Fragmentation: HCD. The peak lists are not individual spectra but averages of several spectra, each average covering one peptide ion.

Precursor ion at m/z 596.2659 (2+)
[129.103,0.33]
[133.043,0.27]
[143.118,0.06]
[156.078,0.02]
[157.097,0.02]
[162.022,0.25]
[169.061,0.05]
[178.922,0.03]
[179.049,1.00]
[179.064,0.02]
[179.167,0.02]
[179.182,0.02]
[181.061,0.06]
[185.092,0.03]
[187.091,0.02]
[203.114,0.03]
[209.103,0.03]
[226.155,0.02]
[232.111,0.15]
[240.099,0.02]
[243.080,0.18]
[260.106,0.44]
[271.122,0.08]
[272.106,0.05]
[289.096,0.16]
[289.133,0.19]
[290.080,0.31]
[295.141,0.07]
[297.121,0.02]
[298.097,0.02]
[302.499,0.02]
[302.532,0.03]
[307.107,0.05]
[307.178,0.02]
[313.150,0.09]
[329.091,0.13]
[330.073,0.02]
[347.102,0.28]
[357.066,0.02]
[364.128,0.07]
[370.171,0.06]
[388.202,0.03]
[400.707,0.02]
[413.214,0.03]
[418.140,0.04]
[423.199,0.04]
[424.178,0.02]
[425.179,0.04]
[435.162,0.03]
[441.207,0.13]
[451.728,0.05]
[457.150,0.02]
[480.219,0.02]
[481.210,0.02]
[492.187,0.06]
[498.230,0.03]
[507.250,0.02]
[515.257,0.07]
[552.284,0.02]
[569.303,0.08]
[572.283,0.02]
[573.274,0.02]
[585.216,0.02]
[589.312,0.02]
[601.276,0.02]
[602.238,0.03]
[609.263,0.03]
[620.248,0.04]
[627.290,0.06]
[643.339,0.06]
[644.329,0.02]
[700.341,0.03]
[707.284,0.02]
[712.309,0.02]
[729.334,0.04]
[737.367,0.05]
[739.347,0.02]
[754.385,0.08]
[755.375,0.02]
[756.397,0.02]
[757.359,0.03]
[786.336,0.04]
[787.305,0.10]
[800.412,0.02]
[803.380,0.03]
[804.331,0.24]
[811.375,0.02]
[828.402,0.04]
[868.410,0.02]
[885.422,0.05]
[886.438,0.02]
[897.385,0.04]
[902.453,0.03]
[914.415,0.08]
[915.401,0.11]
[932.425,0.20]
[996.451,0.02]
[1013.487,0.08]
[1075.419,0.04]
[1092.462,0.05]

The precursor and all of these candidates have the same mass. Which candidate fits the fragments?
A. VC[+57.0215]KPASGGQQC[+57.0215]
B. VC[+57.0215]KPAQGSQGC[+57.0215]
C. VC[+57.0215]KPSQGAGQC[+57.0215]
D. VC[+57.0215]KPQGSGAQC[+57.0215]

Option: C; peptide: VC[+57.0215]KPSQGAGQC[+57.0215]. Matching the b and y ions to the spectrum gives 16 for A, 11 for B, 19 for C and 13 for D.

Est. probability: 99%
Fragment annotation:
- imm. C(cam), 133.043
- PS-CO internal, 157.097
- y1, 179.049
- PS internal, 185.092
- KP internal, 226.155
- a2, 232.111
- b2, 260.106
- y2-H2O, 289.096
- C[+57.0215]K internal, 289.133
- y2-NH3, 290.080
- PSQ-H2O internal, 295.141
- y2, 307.107
- PSQ internal, 313.150
- y3-NH3, 347.102
- y3, 364.128
- PSQG internal, 370.171
- b3, 388.202
- y4-NH3, 418.140
- y4, 435.162
- PSQGA internal, 441.207
- y5, 492.187
- b10-H2O 2+, 498.230
- b10 2+, 507.250
- b5, 572.283
- y6, 620.248
- b6, 700.341
- y7, 707.284
- b7-H2O, 739.347
- b7, 757.359
- y8-NH3, 787.305
- a8, 800.412
- y8, 804.331
- b8-NH3, 811.375
- b8, 828.402
- b9-NH3, 868.410
- b9, 885.422
- b9 isotope, 886.438
- y9-H2O, 914.415
- y9-NH3, 915.401
- y9, 932.425
- b10-NH3, 996.451
- b10, 1013.487
- y10-NH3, 1075.419
- y10, 1092.462